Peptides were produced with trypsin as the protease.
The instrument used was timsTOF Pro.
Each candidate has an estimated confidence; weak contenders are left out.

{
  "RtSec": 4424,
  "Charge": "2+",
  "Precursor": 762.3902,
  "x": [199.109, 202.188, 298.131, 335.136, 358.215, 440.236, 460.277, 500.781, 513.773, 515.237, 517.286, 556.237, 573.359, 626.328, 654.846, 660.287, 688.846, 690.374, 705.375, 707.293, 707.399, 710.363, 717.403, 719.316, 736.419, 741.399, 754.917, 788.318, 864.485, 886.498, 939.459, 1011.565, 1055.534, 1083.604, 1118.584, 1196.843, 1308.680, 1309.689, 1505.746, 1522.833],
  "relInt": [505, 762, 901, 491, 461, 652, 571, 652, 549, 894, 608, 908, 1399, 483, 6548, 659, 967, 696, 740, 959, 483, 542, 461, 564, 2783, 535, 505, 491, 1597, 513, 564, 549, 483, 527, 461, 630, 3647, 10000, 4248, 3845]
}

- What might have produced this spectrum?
  1) NTPEAFQYLLEAK (near certain, 99%)

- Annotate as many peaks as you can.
  460.28: y4+; 573.36: y5+; 654.85: y11++; 660.29: b6+; 705.38: y12++; 736.42: y6+; 864.49: y7+; 1011.57: y8+; 1308.68: y11+

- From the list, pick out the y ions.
  y4, y5, y6, y7, y8, y11 and y12.